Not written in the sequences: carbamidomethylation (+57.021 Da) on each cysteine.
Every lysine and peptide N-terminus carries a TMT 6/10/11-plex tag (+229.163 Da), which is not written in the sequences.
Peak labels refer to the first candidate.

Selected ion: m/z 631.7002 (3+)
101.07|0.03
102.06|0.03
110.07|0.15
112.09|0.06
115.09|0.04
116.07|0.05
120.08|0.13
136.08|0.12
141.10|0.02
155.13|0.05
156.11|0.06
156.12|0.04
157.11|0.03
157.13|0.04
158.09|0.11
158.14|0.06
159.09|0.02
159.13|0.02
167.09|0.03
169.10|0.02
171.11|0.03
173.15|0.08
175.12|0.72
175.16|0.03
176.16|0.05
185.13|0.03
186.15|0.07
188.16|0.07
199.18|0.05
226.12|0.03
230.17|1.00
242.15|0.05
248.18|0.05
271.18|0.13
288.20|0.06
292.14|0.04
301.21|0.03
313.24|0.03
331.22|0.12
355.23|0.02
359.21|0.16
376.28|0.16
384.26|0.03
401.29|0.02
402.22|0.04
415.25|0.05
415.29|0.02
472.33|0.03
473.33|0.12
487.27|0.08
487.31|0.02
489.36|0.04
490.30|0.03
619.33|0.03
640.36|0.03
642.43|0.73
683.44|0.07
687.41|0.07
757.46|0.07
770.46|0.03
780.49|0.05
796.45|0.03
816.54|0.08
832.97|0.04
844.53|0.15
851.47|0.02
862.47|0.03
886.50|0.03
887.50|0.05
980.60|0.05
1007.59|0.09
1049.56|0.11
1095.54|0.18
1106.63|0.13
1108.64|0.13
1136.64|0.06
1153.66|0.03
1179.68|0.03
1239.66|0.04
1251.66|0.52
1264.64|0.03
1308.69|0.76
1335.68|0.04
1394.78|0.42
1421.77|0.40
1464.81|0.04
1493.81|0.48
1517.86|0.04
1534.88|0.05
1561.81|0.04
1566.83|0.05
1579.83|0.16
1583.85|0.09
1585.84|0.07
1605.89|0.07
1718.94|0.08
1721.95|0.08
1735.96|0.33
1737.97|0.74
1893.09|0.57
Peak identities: 101.07 (imm(Q)), 102.06 (imm(E)), 112.09 (imm(R-NH3)), 136.08 (imm(Y)), 157.11 (y1-H2O), 157.13 (IA-CO internal), 158.09 (y1-NH3), 171.11 (GI internal), 175.12 (y1), 185.13 (IA internal), 230.17 (whole tag), 242.15 (GIA internal), 271.18 (y2-NH3), 288.20 (y2), 331.22 (a1), 355.23 (GIAL internal), 359.21 (b1), 384.26 (y3-NH3), 401.29 (y3), 472.33 (y4), 487.27 (b2), 642.43 (y6), 757.46 (y7), 816.54 (a3), 844.53 (b3), 886.50 (y8), 1007.59 (b4), 1049.56 (y9), 1108.64 (a5), 1136.64 (b5), 1251.66 (b6), 1308.69 (b7), 1421.77 (b8), 1517.86 (y11-NH3), 1534.88 (y11), 1605.89 (b10), 1893.09 (precursor)
What it could be: {"EQKYEDGIALLR": 0.99}
Mods: only the fixed ones
Molecular formula: C79[13C]8H143N19[15N]2O25
Monoisotopic mass: 1892.0773 Da
Precursor mass error: +0.8 ppm
Share of listed intensity explained: 56%
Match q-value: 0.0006
Source protein: Anaphase-promoting complex subunit 7 (ANAPC7, Q9UJX3)
Organism: Homo sapiens
Precursor neutral mass: 1892.079 Da
Residues whose order the peaks leave open: none

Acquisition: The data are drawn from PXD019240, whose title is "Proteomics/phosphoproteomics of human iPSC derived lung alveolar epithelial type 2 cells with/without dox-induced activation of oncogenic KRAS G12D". Sample origin: Homo sapiens. Sample details: strain: iPSC line with NKX2-1 GFP and SFTPC tdTomato reporters; material: iPSC-derived alveolar epithelial type 2 cells; genotype: doxycycline-inducible KRAS G12D in AAVS1; extract: whole proteome; tmt mix: doxycycline vs vehicle. Digested with trypsin. Acquired on Q Exactive HF-X. The software merged each recognised isotope cluster into one peak at charge 1.